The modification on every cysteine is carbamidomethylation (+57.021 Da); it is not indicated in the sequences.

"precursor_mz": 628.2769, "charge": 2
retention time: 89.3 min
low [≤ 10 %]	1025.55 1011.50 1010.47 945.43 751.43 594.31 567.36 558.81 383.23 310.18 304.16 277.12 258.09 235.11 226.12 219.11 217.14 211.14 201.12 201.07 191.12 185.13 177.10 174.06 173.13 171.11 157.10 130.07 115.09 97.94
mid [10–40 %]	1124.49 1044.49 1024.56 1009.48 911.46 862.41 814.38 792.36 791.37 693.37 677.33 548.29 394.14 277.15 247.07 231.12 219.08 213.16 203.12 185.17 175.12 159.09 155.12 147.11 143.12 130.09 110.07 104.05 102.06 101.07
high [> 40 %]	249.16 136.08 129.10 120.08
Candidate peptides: {"MDFANEMLER": 0.99}
PTMs: none; Formula: C52H82N14O18S2; Monoisotopic mass: 1254.5373 Da; Cleavages seen: 7 of 9; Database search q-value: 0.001; From protein: Aminotransferase class I/classII large domain-containing protein (NEMVEDRAFT_v1g113623, A7SCT4); Residues: 353-362; Organism: Nematostella vectensis; Order not shown by the fragments: M1-D2, M7-L8
Identified fragments: 175.12 y1+, 304.16 y2+, 548.29 y4+, 677.33 y5+, 791.37 y6+, 862.41 y7+, 1009.48 y8+, 247.07 b2+, 394.14 b3+, 219.08 a2+, 102.06 Imm-E, 104.05 Imm-M, 120.08 Imm-F

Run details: In terms of species, the sample is from Nematostella vectensis. Digestion of the proteins employed trypsin. These are HCD spectra acquired on Q Exactive.